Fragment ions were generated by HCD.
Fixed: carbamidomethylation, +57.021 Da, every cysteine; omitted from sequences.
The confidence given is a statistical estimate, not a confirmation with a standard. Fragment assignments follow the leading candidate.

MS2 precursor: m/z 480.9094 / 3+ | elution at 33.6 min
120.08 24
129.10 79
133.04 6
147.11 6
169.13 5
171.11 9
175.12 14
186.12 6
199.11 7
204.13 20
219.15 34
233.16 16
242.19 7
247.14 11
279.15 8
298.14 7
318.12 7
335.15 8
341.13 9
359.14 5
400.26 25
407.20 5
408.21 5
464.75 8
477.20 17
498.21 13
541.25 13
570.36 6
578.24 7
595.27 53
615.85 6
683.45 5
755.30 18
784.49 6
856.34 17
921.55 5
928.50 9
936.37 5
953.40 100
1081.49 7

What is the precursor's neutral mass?
First m/z − 1.00728, then × 3: 1439.706 Da.

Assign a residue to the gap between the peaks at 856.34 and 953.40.
It works out to 97.06, which fits proline (P) (residue mass 97.05).

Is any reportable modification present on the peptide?
The answer is no.

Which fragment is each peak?
120.08 [F immonium]; 133.04 [C(cam) immonium]; 171.11 [int(PT-CO)]; 175.12 [y1]; 199.11 [int(PT)]; 219.15 [a2]; 242.19 [int(IK)]; 247.14 [b2]; 298.14 [y4++]; 318.12 [y2-NH3]; 335.15 [y2]; 341.13 [int(PTC-H2O)]; 359.14 [int(PTC)]; 477.20 [y7++]; 498.21 [y3]; 541.25 [y8++]; 578.24 [y4-NH3]; 595.27 [y4]; 755.30 [y5]; 856.34 [y6]; 936.37 [y7-NH3]; 953.40 [y7]; 1081.49 [y8]

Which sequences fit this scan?
  VFIKPTCPYCR | 99%

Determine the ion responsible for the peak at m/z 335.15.
The m/z 335.15 peak is y2, meaning the last 2 residues (CR), charge 1+.

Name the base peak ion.
The ion at m/z 953.40 is y7, corresponding to the last 7 residues (PTCPYCR), charge 1+.

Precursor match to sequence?
m/z calculated: 480.9091. Resulting error: +0.7 ppm.

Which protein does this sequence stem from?
Glutaredoxin-1 (GLRX, P35754), residues 17 to 27.